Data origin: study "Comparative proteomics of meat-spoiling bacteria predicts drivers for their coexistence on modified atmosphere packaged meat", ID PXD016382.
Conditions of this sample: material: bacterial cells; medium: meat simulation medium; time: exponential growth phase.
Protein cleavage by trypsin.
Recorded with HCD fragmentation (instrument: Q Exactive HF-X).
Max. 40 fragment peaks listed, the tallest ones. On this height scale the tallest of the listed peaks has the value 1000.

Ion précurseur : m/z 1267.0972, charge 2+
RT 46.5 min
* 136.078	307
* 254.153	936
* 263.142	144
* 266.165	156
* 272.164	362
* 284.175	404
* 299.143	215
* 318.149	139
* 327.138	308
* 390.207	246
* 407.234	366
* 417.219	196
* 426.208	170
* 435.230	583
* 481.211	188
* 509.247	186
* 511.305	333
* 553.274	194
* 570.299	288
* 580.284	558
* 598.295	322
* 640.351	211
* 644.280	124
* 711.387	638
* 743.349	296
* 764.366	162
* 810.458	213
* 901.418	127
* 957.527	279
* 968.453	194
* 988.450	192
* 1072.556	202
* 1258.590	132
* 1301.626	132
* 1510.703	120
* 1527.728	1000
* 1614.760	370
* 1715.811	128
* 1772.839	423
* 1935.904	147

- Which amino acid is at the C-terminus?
  Lysine, K.

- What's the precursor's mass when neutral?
  Result 2532.180 Da; calc: (m/z − 1.00728) × 2.

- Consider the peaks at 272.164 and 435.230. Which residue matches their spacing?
  Difference 163.066, in line with tyrosine (Y) (residue mass 163.063).

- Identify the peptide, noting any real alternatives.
  ATVYYYGTSPENDDFVAENIHK
Posterior probability: 99%
Not ruled out: none found

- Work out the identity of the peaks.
  136.078 (imm Y); 254.153 (b3-H2O+); 263.142 (internal-VY); 266.165 (y2-H2O+); 272.164 (b3+); 284.175 (y2+); 299.143 (internal-YY-CO); 327.138 (internal-YY); 407.234 (a4+); 417.219 (b4-H2O+); 426.208 (internal-VYY); 435.230 (b4+); 511.305 (y4+); 570.299 (a5+); 580.284 (b5-H2O+); 598.295 (b5+); 640.351 (y5+); 711.387 (y6+); 743.349 (b6-H2O+); 764.366 (y13++); 810.458 (y7+); 901.418 (b8-H2O+); 957.527 (y8+); 968.453 (y17++); 988.450 (b9-H2O+); 1072.556 (y9+); 1258.590 (precursor-NH3++); 1301.626 (y11+); 1510.703 (y13-NH3+); 1527.728 (y13+); 1614.760 (y14+); 1715.811 (y15+); 1772.839 (y16+); 1935.904 (y17+)

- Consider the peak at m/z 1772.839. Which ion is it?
  The signal at m/z 1772.839 corresponds to y16+, namely the last 16 residues (GTSPENDDFVAENIHK), charge 1+.

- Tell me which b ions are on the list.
  b3, b4 and b5.